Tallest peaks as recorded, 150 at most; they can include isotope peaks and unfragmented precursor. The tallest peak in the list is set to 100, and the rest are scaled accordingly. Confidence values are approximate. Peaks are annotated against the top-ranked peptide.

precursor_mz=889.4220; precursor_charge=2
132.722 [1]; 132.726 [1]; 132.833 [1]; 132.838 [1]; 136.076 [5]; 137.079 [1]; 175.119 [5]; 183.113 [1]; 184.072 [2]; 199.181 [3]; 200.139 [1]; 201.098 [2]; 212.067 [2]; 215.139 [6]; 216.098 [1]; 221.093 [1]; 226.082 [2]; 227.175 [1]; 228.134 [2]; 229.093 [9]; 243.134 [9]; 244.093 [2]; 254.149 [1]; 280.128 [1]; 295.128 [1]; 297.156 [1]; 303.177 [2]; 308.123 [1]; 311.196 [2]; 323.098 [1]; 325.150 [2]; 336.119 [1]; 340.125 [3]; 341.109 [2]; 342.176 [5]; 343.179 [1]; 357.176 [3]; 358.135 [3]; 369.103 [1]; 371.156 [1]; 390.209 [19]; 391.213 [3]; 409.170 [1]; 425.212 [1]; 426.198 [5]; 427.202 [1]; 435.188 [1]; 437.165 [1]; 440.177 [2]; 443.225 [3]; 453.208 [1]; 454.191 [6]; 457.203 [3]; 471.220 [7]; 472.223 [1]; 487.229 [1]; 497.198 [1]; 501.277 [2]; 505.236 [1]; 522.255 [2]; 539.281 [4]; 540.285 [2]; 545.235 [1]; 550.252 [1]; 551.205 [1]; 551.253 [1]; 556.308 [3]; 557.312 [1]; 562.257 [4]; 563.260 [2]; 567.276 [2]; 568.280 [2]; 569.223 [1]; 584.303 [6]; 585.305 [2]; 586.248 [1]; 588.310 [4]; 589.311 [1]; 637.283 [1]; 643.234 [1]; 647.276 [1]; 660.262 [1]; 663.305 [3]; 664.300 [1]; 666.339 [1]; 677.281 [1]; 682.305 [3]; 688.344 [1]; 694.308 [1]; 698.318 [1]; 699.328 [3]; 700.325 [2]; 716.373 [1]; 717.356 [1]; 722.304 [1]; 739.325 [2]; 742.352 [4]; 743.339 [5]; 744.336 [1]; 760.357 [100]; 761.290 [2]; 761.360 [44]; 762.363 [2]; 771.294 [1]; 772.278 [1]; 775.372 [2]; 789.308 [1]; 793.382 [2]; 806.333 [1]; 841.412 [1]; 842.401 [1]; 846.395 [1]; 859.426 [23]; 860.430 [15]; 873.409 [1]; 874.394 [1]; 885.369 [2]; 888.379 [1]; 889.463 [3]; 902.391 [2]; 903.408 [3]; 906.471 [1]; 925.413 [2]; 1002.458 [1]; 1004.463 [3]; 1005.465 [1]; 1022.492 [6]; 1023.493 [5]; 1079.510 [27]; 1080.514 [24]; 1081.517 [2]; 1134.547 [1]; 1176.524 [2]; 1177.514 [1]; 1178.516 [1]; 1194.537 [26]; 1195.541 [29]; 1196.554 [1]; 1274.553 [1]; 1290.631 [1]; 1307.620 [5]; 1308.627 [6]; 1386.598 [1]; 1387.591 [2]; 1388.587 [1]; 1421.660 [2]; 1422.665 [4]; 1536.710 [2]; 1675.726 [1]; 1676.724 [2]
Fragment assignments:
175.119 → y1 +R
303.177 → y2 +Q
390.209 → y3 +S
505.236 → y4 +D
562.257 → y5 +G
663.305 → y6 +T
760.357 → y7 +P
859.426 → y8 +V
1022.492 → y9 +Y
1079.510 → y10 +G
1194.537 → y11 +D
1307.620 → y12 +L
1421.660 → y13 +N
243.134 → b2 +LE
357.176 → b3 +N
471.220 → b4 +N
584.303 → b5 +L
699.328 → b6 +D
487.229 → y4-H2O
545.235 → y5-NH3
742.352 → y7-H2O
841.412 → y8-H2O
842.401 → y8-NH3
1176.524 → y11-H2O
453.208 → b4-H2O
454.191 → b4-NH3
567.276 → b5-NH3
682.305 → b6-NH3
739.325 → b7-NH3
902.391 → b8-NH3
215.139 → a2
443.225 → a4
556.308 → a5
200.139 → int NL-CO
201.098 → int NN-CO
216.098 → int SQ
221.093 → int GY
226.082 → int EN-H2O
228.134 → int NL
229.093 → int NN
244.093 → int EN
336.119 → int DGY
340.125 → int ENN-H2O
342.176 → int NNL
358.135 → int ENN
371.156 → int PTGD
435.188 → int DGYV
457.203 → int NNLD
586.248 → int PTGDSQ
136.076 → imm Y
137.079 → imm Y M+1
343.179 → int NNL M+1
391.213 → y3 M+1
472.223 → b4 M+1
557.312 → a5 M+1
563.260 → y5 M+1
568.280 → b5-NH3 M+1
585.305 → b5 M+1
700.325 → b6 M+1
761.360 → y7 M+1
762.363 → y7 M+2
860.430 → y8 M+1
1023.493 → y9 M+1
1080.514 → y10 M+1
1081.517 → y10 M+2
1195.541 → y11 M+1
1196.554 → y11 M+2
1308.627 → y12 M+1
1422.665 → y13 M+1
Assignment: LENNLDGYVPTGDSQR
Probability correct: 0.99
Other candidates: none close
Chemical formula: C74H116N22O29; Precursor mass error: +0.9 ppm; Cleavages seen: 14 of 15; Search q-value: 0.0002; Protein match: Activity-regulated cytoskeleton-associated protein (Arc, Q9WV31); Protein positions: 71-86; Organism: Mus musculus; Neutral mass: 1776.829 Da; Residues the ladder does not order: L1-E2

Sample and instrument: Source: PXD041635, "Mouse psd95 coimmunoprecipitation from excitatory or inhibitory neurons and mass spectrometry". Organism: Mus musculus. Sample conditions: genotype: PSD95-GFP knock-in, Cre in vGAT inhibitory neurons; neuron type: inhibitory; extract: GFP nanobody pull-down of PSD95 complexes. Digestion: trypsin. The measurements used LTQ as the mass spectrometer and HCD for fragmentation.